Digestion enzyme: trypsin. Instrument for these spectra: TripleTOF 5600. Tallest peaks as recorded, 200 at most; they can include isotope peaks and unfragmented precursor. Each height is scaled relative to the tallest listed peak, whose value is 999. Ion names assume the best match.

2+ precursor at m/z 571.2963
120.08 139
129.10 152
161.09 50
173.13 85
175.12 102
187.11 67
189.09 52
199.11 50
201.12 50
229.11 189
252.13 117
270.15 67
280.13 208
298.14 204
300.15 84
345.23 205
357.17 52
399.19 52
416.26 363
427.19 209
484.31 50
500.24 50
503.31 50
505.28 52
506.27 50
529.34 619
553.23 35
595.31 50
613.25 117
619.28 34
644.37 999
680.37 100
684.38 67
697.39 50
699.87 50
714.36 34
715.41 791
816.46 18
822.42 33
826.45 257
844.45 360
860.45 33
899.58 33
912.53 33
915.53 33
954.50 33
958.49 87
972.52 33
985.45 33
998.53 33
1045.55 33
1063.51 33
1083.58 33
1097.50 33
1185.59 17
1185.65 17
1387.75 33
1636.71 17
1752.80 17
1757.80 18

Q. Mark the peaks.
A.
- 644.37: y6
- 715.41: y7
- 529.34: y5
- 416.26: y4
- 844.45: y8
- 826.45: y8-H2O
- 427.19: b4
- 280.13: b3-H2O
- 345.23: y3
- 298.14: b3
- 613.25: b6
- 175.12: y1
- 187.11: internal-SV
- 399.19: a4
- 697.39: y7-H2O

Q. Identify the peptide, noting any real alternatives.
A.
  [Gln->pyro-Glu]-QSVEADIAGLR 99%

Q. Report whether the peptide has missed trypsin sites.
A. It has none.

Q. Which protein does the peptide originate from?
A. Keratin 91 (LOC109112079, A0A8C1M4Z8), residues 205 to 215; it is shared, with other genes numbering 27.

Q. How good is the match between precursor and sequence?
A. The error is +0.5 ppm relative to the theoretical m/z of 571.2960.